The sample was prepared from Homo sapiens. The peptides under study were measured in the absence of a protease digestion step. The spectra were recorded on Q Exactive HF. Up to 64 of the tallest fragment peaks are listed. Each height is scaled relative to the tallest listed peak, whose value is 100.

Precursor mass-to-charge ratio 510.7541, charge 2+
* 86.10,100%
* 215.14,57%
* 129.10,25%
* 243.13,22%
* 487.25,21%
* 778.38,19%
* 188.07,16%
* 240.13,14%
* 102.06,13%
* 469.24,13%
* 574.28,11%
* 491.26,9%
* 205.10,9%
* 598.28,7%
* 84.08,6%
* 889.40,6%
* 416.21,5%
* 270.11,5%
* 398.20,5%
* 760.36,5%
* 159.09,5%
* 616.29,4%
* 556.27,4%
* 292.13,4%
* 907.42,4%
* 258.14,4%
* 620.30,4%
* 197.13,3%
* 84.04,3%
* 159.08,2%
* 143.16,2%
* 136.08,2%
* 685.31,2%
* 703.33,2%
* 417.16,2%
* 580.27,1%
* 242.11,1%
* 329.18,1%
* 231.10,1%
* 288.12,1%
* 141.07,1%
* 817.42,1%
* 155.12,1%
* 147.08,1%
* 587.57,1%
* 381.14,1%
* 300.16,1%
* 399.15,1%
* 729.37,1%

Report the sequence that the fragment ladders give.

For the precursor at m/z 510.7541 in charge state 2+, the neutral mass is 1019.494 Da.

The y series is read from the C-terminus and starts from water plus a proton (19.018):
y1 205.10: +186.08 = W
y2 292.13: +87.03 = S
y4 491.26: +199.13 = a gap that may be A + K (this step gives no order)
y5 620.30: +129.04 = E
y7 778.38: +158.08 = a gap that may be A + S, or G + T (this step gives no order)
y8 907.42: +129.04 = E
From the last y ion up to MH+: 113.08 = L/I

b series, reading in from the N-terminus, initial value a proton (1.007):
b2 243.13: +242.12 = a gap that may be E + L/I, or K + N (this step gives no order)
b3 300.16: +57.03 = G
b ion 729.37: +429.21 = a gap that this step does not resolve
Difference between MH+ less water and the last b ion: 273.12 = a gap that may be S + W (this step gives no order)

b 300.16 plus y 620.30 differs from the neutral mass plus two protons by 101.05 = T

From these steps alone: LEGTE(199.13 Da)SW. I and L are not distinguished.

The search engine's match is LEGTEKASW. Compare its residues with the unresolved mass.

- KA: calculated 199.132, observed 199.13
Its calculated mass is 1019.492 Da, and the precursor gives 1019.494.

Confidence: 0.99
Peak annotations: 86.10 imm. L/I; 215.14 a2; 243.13 b2; 778.38 y7; 240.13 int EK-H2O; 102.06 imm. E; 491.26 y4; 205.10 y1; 84.08 imm. K-NH3; 889.40 y8-H2O; 416.21 int GTEK; 270.11 int EGT-H2O; 760.36 y7-H2O; 159.09 imm. W; 292.13 y2; 907.42 y8; 258.14 int EK; 620.30 y5; 84.04 imm. E-H2O; 159.08 int GT; 417.16 int EGTE; 329.18 int EKA; 231.10 int TE; 288.12 int EGT; 141.07 int GT-H2O; 300.16 b3; 729.37 b7